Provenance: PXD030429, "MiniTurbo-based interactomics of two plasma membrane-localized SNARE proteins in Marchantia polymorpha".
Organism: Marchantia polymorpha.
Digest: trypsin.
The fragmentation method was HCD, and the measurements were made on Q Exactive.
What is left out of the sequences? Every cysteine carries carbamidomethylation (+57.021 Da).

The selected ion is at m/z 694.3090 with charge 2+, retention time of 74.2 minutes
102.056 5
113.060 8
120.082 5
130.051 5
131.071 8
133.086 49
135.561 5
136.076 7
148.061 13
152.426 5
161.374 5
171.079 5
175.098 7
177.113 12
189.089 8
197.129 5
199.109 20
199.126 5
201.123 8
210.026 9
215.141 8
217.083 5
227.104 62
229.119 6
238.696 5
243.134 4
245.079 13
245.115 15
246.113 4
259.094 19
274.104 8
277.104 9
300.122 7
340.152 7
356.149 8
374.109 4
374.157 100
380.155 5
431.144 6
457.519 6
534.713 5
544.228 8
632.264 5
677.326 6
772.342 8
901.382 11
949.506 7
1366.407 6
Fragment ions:
  102.056 a1+
  130.051 y1-H2O+
  148.061 y1+
  215.141 a2+
  243.134 b2+
  259.094 y2-H2O+
  277.104 y2+
  340.152 b3-H2O+
  356.149 y3-H2O+
  374.157 y3+
  431.144 int. DEGE
  544.228 b5+
  772.342 b7+
  901.382 b8+
Rank 1: EIDEGEVEIPEE - 0.99
Molecular formula: C58H90N12O27
Mass error: -0.3 ppm
Explained intensity: 38%
Stretches of unproven order: E1-I2, D3-G5, E6-V7